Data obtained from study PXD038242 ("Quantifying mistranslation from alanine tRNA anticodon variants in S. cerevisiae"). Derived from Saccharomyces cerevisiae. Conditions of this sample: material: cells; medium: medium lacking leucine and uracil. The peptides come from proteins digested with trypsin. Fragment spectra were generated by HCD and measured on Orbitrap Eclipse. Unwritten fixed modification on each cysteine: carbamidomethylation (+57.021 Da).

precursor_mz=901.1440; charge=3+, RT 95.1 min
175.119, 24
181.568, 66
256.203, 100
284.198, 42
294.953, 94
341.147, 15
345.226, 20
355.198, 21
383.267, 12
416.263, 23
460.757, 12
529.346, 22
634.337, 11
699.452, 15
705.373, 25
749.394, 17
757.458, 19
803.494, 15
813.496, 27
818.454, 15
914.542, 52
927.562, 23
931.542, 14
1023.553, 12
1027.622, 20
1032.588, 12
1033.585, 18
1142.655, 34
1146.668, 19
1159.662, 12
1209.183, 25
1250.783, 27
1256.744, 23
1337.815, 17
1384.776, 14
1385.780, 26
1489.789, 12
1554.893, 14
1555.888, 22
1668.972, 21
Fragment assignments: nothing assigned
Best match: none found
Neutral mass: 2700.410 Da